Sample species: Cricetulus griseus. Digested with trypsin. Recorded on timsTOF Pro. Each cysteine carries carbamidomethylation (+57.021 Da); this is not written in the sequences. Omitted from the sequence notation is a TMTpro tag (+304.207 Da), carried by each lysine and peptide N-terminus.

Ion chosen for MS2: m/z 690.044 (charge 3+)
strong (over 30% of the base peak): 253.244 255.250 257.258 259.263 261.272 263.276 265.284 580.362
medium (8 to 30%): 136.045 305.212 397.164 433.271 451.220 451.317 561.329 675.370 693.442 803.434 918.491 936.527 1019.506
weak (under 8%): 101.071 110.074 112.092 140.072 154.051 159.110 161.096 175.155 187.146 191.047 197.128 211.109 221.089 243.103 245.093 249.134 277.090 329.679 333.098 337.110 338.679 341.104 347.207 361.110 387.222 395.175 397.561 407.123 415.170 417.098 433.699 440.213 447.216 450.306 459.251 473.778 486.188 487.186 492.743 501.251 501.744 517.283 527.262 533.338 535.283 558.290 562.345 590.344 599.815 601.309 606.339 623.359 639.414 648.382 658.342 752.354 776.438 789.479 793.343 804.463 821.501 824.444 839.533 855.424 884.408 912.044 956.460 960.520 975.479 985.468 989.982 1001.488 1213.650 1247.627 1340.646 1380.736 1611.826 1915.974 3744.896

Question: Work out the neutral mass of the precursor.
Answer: Evaluating 3 × (m/z − 1.00728) gives 2067.110 Da.

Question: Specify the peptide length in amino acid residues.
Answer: Residues: 12.

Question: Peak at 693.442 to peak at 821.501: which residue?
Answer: The spacing of 128.059 matches glutamine (Q), whose residue mass is 128.059.

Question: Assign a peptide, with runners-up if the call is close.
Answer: QQNQDTLDQLEK (99%)

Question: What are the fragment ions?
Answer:
451.317,y(1)
580.362,y(2)
693.442,y(3)
821.501,y(4)
936.527,y(5)
433.271,b(1)
561.329,b(2)
675.370,b(3)
803.434,b(4)
1019.506,b(6)
1247.627,b(8)
562.345,y(2)-H2O
658.342,b(3)-NH3
1001.488,b(6)-H2O
533.338,a(2)
101.071,Q immonium
305.212,whole tag